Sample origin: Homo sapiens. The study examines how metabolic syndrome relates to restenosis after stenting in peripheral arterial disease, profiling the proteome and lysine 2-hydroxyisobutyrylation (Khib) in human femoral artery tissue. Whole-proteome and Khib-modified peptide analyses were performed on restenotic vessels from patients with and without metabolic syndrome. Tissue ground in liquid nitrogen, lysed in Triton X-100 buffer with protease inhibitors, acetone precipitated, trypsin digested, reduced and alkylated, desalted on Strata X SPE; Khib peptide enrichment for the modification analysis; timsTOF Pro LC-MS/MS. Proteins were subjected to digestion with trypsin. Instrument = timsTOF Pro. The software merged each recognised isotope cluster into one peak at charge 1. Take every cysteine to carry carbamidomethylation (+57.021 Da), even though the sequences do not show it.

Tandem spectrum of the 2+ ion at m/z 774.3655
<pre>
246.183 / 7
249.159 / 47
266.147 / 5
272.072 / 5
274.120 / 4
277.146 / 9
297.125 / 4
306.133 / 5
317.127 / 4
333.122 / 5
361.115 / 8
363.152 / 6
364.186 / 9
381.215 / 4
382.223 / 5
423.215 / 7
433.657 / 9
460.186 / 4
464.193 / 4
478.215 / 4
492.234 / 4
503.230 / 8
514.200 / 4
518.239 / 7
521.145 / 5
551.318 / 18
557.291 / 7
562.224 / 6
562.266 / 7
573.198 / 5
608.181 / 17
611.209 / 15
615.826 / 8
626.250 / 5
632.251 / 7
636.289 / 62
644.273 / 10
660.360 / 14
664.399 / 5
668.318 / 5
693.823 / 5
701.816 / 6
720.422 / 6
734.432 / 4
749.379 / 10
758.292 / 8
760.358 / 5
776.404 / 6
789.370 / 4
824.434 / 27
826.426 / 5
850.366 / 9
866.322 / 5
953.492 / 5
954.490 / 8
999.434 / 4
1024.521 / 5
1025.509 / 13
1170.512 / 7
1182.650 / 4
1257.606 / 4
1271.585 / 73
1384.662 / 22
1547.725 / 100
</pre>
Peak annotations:
249.159 a2
361.115 CAE internal
364.186 b3
521.145 CAEC internal
551.318 y4
636.289 y10++
664.399 y5
824.434 y6
866.322 b7-H2O
953.492 y7
1024.521 y8
1271.585 y10
1384.662 y11
1547.725 prec
ID: YISCAECLKFEK
Match probability: 0.99
Modified residues: only the fixed ones | Theoretical neutral mass: 1546.7160 Da | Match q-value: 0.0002 | Protein match: Integrin beta-2 (ITGB2, P05107) | Taxon: Homo sapiens | Measured neutral mass: 1546.716 Da